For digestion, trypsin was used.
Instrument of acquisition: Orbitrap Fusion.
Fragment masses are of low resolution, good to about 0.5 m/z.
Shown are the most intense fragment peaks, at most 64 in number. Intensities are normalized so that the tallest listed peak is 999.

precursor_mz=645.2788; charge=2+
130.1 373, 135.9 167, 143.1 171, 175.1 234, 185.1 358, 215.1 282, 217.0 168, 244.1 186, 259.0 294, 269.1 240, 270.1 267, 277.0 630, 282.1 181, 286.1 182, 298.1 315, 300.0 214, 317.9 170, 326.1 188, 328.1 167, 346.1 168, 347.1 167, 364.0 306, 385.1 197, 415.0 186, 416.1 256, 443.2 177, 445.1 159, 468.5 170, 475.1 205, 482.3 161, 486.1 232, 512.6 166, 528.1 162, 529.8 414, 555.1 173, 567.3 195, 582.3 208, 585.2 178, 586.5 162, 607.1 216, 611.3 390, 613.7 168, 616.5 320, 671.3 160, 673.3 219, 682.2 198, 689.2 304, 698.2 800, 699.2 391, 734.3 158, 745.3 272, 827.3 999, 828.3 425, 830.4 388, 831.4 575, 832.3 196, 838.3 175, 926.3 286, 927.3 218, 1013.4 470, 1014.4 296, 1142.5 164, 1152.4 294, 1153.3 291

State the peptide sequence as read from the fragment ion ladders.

Precursor m/z 645.2788, charge 2+, neutral mass 1288.543 Da.

y ladder, read from the C-terminal end, beginning with water plus a proton (19.018):
y1 175.1: +156.1 = R
y? 611.3: +436.2 = a stretch that the mass alone does not identify
y? 698.2: +86.9 = S
y? 827.3: +129.1 = E
y? 926.3: +99.0 = V
y? 1013.4: +87.1 = S
y? 1142.5: +129.1 = E
Going from the last y ion to the whole peptide (MH+): 147.1 = a gap consistent with F, or M(+15.99)

b ions in order from the N-terminus, measured from a proton (1.007):
b2 277.0: +276.0 = maybe E + F, or E + M(+15.99), or L/I + Y; order not shown
b3 364.0: +87.0 = S

These singly charged ions give only part of the sequence: [147.1]ESVES[436.2]R.

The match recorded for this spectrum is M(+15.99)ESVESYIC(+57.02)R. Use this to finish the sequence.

147.1 = M(+15.99) (calculated 147.035)
436.2 = YIC(+57.02) (calculated 436.178)
The peptide's calculated mass is 1288.543 Da.

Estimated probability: 0.99
Labelled peaks:
135.9	immonium Y
175.1	y1
259.0	b2-H2O
277.0	b2
346.1	b3-H2O
364.0	b3
445.1	b4-H2O
611.3	y4
698.2	y5
699.2	y5 isotope
827.3	y6
828.3	y6 isotope
926.3	y7
1013.4	y8
1014.4	y8 isotope
1142.5	y9